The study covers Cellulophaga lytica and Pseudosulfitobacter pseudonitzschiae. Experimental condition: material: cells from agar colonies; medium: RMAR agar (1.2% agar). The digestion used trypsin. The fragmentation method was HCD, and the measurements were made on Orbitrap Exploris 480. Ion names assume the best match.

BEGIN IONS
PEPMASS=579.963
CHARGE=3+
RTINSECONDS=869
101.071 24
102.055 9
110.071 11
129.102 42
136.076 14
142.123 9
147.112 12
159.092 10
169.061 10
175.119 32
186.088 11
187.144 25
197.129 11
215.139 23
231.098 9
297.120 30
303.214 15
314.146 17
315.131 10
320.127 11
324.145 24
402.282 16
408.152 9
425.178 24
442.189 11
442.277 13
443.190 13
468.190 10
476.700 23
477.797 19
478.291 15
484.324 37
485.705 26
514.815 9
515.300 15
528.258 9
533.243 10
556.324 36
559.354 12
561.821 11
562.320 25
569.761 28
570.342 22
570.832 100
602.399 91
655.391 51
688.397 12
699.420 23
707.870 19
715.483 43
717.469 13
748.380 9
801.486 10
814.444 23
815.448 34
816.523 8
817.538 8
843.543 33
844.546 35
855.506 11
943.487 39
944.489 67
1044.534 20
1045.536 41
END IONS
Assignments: 175.119 -> y1 +R, 442.277 -> y4 +GIP, 556.324 -> y5 +N, 655.391 -> y6 +V, 855.506 -> y8 +SI, 707.870 -> y13 2+, 324.145 -> b2 +WH, 442.189 -> b7 2+, 485.705 -> b8 2+ +S, 443.190 -> b3-H2O, 476.700 -> b8-H2O 2+, 533.243 -> b9-H2O 2+, 110.071 -> Imm-H, 159.092 -> Imm-W
Hits:
* WHHGHNNSIVNGIPR: 99%
Chemical formula: C76H112N28O20 | Matched intensity: 20% | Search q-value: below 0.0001 | Protein: Cerebroside-sulfatase (Celly_0426, F0R9D9) | Position in protein: 232-246 | Taxon: Cellulophaga lytica | Neutral mass: 1736.867 Da | Residues whose order the peaks leave open: W1-H2, H3-N7, G12-P14
Likely interfering peptide: EGQQISLVKR (2+, m/z 579.34): 303.214 -> y2, 315.131 -> b3, 402.282 -> y3, 602.399 -> y5, 715.483 -> y6, 843.543 -> y7